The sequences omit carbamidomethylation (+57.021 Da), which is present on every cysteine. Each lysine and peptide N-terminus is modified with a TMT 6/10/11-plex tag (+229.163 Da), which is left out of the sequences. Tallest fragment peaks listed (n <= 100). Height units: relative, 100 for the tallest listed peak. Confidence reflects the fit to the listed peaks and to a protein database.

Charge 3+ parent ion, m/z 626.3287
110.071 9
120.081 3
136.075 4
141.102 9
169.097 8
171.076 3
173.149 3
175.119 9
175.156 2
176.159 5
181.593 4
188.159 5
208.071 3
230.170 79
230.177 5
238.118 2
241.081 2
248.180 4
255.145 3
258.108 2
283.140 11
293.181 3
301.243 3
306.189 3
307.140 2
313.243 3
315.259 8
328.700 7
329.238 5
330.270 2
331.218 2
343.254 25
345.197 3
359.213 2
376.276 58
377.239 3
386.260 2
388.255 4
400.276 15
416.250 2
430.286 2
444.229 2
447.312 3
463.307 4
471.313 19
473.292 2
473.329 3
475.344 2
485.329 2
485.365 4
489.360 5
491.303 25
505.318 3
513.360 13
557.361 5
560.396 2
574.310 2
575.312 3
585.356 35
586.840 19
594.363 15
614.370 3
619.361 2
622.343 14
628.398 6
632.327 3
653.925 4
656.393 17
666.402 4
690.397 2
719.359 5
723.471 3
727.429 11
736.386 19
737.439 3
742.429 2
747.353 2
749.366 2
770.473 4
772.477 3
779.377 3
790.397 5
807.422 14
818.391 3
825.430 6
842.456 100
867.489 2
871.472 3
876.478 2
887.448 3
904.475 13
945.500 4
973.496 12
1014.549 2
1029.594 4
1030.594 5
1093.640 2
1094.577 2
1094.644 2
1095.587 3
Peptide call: LQNAADMPANMDK
Probability correct: 99%
Not ruled out: none in contention
Molecular formula: C73[13C]8H135N19[15N]2O25S2
Monoisotopic mass: 1875.9588 Da
Bonds covered: 12 of 12
From protein: Cytosolic purine 5'-nucleotidase (NT5C2, A0A4X1TSX3)
Residues: 9-21
Species: Sus scrofa
Peak labels: 141.102: internal PA-CO | 169.097: internal PA | 230.170: cleaved tag | 258.108: internal AAD | 283.140: internal PAN | 315.259: a1 | 343.254: b1 | 376.276: y1 | 444.229: y6-NH3++ | 471.313: b2 | 473.292: y2-H2O | 491.303: y2 | 557.361: a3 | 585.356: b3 | 622.343: y3 | 628.398: a4 | 656.393: b4 | 719.359: y4-NH3 | 727.429: b5 | 736.386: y4 | 790.397: y5-NH3 | 807.422: y5 | 825.430: b6-NH3 | 842.456: b6 | 887.448: y6-NH3 | 904.475: y6 | 945.500: a7 | 973.496: b7

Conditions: Organism: Sus scrofa domesticus. The proteins were cleaved with trypsin. MS instrument: Orbitrap Fusion Lumos | fragmentation: HCD.